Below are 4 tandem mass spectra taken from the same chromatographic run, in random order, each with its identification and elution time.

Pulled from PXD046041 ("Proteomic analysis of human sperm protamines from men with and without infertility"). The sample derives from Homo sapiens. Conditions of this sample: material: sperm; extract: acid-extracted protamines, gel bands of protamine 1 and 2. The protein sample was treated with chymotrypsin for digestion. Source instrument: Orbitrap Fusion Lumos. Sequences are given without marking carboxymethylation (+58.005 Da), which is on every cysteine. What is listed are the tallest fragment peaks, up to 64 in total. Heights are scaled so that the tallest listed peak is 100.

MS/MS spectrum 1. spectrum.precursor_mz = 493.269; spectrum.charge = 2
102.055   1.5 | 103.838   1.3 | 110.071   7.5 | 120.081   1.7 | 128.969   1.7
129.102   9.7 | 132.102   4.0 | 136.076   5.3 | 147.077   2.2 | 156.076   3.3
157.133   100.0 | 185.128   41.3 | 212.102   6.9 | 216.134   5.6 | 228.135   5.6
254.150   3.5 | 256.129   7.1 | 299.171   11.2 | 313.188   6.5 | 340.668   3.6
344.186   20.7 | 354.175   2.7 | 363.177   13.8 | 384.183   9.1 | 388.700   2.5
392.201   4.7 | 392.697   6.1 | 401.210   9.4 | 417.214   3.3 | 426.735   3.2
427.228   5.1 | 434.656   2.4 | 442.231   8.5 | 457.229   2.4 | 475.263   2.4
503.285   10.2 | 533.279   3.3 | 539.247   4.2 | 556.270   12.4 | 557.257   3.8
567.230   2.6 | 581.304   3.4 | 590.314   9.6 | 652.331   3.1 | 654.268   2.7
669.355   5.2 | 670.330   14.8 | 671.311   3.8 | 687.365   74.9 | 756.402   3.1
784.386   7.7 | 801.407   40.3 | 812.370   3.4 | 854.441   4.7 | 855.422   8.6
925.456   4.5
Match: AINPSKENL
Chance of being right: 0.99
Assigned peaks: Imm-E = 102.055; y1 = 132.102; a2 = 157.133; b2 = 185.128; int(NP) = 212.102; int(SK) = 216.134; y2-H2O = 228.135; b3 = 299.171; int(PSK) = 313.188; y6++ = 344.186; y7-H2O++ = 392.201; y7-NH3++ = 392.697; y7++ = 401.210; int(NPSK) = 427.228; int(PSKE) = 442.231; y4 = 503.285; int(PSKEN) = 556.270; y5 = 590.314; y6-H2O = 669.355; y6 = 687.365; y7-NH3 = 784.386; y7 = 801.407; b8 = 854.441
RT (min): 14.2

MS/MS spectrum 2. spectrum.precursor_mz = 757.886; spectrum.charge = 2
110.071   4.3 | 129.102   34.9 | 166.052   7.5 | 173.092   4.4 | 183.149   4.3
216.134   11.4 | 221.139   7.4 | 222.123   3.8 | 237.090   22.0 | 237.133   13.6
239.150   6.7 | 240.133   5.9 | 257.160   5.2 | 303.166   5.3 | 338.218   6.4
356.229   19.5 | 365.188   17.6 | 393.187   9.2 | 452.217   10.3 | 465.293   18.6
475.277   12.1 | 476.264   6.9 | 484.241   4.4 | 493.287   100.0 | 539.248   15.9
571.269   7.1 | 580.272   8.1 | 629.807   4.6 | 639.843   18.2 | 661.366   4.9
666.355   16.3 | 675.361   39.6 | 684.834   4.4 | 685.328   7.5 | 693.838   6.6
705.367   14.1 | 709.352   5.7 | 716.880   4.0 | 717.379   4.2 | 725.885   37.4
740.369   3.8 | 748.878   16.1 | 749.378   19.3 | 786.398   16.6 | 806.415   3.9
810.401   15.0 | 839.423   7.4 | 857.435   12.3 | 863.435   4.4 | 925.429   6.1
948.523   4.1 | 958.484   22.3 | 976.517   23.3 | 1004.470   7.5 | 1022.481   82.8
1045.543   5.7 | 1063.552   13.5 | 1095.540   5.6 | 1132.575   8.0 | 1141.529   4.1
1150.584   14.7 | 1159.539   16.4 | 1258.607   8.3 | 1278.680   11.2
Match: KQVHPDTGISSKAM[+15.9949]
Chance of being right: 0.99
Assigned peaks: Imm-H = 110.071; y1 = 166.052; y2-CH4SO = 173.092; int(SK) = 216.134; y2 = 237.090; int(VH) = 237.133; b2-H2O = 239.150; b2-NH3 = 240.133; b2 = 257.160; int(SSK) = 303.166; b3-H2O = 338.218; b3 = 356.229; y3 = 365.188; y4 = 452.217; a4 = 465.293; b4-H2O = 475.277; b4-NH3 = 476.264; int(PDTGI) = 484.241; b4 = 493.287; y5 = 539.248; y11-H2O++ = 571.269; y11++ = 580.272; y12++ = 629.807; b12++ = 639.843; b13-H2O++ = 666.355; b13++ = 675.361; y13-H2O++ = 684.834; y13-NH3++ = 685.328; y13++ = 693.838; b6 = 705.367; y7 = 709.352; precursor-CH4SO++ = 725.885; precursor-H2O++ = 748.878; precursor-NH3++ = 749.378; b7 = 806.415; y8 = 810.401; b8 = 863.435; y9 = 925.429; a9 = 948.523; y10-CH4SO = 958.484; b9 = 976.517; y10-H2O = 1004.470; y10 = 1022.481; b10-H2O = 1045.543; b10 = 1063.552; y11-CH4SO = 1095.540; b11-H2O = 1132.575; y11-H2O = 1141.529; b11 = 1150.584; y11 = 1159.539; y12 = 1258.607; b12 = 1278.680
RT (min): 11.4

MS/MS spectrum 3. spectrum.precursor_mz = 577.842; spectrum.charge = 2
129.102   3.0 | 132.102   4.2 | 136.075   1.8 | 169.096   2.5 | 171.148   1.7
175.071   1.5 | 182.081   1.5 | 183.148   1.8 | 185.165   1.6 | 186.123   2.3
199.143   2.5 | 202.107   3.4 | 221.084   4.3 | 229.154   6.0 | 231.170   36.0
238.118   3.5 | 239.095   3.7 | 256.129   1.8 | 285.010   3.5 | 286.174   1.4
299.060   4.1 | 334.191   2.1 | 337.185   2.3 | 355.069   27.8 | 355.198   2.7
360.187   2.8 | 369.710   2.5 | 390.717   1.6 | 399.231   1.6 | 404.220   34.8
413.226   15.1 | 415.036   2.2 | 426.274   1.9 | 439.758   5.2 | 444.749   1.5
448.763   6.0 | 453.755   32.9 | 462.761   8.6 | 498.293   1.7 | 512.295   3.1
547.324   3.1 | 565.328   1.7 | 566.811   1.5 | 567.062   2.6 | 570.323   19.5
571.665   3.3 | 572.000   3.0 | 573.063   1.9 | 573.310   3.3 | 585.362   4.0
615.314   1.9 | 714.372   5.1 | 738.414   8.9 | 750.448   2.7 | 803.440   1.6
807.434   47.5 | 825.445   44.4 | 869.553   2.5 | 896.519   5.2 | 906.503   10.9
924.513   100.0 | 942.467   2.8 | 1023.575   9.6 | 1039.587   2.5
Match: SSGKPIPASVVL
Chance of being right: 0.99
Assigned peaks: y1 = 132.102; int(PA) = 169.096; int(VV-CO) = 171.148; b2 = 175.071; int(GK) = 186.123; int(VV) = 199.143; y2 = 231.170; int(PAS-H2O) = 238.118; int(PAS) = 256.129; int(SVV) = 286.174; b7++ = 334.191; int(PASV) = 355.198; b4 = 360.187; b8++ = 369.710; b9-H2O++ = 404.220; b9++ = 413.226; b10-H2O++ = 453.755; b10++ = 462.761; b11++ = 512.295; b6 = 570.323; y6 = 585.362; b8 = 738.414; b9-H2O = 807.434; b9 = 825.445; a10 = 896.519; b10-H2O = 906.503; b10 = 924.513; b11 = 1023.575
RT (min): 19.5

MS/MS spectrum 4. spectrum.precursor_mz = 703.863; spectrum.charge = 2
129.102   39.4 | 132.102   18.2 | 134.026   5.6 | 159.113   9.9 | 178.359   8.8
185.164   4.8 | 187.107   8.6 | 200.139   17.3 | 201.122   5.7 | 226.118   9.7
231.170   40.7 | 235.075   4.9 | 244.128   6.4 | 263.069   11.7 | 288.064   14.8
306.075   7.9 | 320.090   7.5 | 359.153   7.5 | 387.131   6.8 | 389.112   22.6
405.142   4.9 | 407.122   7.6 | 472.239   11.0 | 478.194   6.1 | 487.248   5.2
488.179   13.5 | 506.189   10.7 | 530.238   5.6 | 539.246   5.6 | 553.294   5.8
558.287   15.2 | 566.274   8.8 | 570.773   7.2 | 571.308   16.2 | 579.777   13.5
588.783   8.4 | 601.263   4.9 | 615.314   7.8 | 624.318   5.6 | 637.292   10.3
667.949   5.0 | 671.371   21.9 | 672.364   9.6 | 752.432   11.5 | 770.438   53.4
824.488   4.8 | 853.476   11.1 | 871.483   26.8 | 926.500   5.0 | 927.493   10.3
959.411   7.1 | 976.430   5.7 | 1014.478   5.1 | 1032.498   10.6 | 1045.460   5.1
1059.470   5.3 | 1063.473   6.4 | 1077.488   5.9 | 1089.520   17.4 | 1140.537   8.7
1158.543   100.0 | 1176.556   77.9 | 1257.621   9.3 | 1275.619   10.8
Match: AKTGAELVTCGSVL
Chance of being right: 0.98
Assigned peaks: y1 = 132.102; int(SV-CO) = 159.113; int(SV) = 187.107; b2 = 200.139; int(VT) = 201.122; int(GSV-H2O) = 226.118; y2 = 231.170; int(TC-CO) = 235.075; int(GSV) = 244.128; int(TC) = 263.069; int(CGS-H2O) = 288.064; int(CGS) = 306.075; int(TCG) = 320.090; int(TGAE) = 359.153; int(CGSV) = 405.142; int(TCGS) = 407.122; b6 = 558.287; b12-H2O++ = 579.777; b12++ = 588.783; y6 = 637.292; b7 = 671.371; b8-H2O = 752.432; b8 = 770.438; b9-H2O = 853.476; b9 = 871.483; b10-H2O = 1014.478; b10 = 1032.498; b11 = 1089.520; b12-H2O = 1158.543; b12 = 1176.556; b13-H2O = 1257.621; b13 = 1275.619
RT (min): 21.1